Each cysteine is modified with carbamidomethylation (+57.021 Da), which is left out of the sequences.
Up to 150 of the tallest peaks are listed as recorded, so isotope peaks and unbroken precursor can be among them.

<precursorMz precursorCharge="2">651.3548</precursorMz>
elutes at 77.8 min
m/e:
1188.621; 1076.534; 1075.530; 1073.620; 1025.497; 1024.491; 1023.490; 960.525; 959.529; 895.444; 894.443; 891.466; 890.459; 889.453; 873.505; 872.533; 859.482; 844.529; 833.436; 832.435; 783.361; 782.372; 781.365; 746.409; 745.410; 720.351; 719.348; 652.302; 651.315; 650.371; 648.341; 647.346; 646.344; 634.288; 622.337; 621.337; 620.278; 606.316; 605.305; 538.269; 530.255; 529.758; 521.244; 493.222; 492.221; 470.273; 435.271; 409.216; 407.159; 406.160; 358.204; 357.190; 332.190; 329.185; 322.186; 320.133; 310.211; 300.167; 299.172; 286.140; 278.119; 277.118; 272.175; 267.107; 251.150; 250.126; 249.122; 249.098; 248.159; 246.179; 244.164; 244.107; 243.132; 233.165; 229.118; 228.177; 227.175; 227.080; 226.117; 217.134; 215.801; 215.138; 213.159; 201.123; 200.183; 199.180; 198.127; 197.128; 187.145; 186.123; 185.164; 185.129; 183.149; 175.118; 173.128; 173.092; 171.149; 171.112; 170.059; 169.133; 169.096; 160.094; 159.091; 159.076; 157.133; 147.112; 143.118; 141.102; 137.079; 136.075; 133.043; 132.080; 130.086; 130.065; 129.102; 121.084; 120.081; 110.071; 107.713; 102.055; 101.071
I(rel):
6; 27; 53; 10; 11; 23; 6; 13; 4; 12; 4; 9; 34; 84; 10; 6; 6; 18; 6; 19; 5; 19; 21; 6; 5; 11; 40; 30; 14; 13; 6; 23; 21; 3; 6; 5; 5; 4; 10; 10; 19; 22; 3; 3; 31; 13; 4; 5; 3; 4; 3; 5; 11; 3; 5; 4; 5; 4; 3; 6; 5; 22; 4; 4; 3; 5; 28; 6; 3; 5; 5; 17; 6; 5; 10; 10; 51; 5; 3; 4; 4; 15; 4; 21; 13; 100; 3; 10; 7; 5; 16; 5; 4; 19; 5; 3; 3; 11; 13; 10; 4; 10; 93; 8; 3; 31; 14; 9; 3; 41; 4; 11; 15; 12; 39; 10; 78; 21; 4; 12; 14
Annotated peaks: {"101.071": "imm. Q", "129.102": "y1-H2O", "130.086": "y1-NH3", "133.043": "imm. C(cam)", "143.118": "int GI-CO", "147.112": "y1", "159.091": "imm. W", "160.094": "imm. W M+1", "171.112": "int GI", "199.180": "a2", "200.183": "a2 M+1", "227.175": "b2", "228.177": "b2 M+1", "244.107": "int WG", "272.175": "int LW-CO", "300.167": "int LW", "332.190": "y3", "357.190": "int LWG", "470.273": "b4", "492.221": "y4", "493.222": "y4 M+1", "529.758": "y9-NH3^2", "530.255": "y9-NH3^2 M+1", "538.269": "y9^2", "605.305": "y5", "719.348": "y6", "720.351": "y6 M+1", "832.435": "y7", "833.436": "y7 M+1", "889.453": "y8", "890.459": "y8 M+1", "891.466": "y8 M+2", "1075.530": "y9", "1076.534": "y9 M+1", "1188.621": "y10"}
Plausible peptides:
* LLWGINICGQK (almost certain)
Formula: C59H96N16O15S | Calculated mass: 1300.6962 Da | Bond coverage: 9 of 10 | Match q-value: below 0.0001 | From protein: Pseudouridylate synthase 7 homolog (A0A7M7G4L4) | Protein positions: 417-427 | Protein's organism: Nasonia vitripennis | Measured neutral mass: 1300.695 Da | Residues the ladder does not order: G9-Q10

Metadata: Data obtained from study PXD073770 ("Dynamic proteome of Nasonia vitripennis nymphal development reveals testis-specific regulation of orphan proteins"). The specimen is from Nasonia vitripennis. The proteins underwent trypsin digestion. Measurements were performed with Q Exactive HF as the instrument.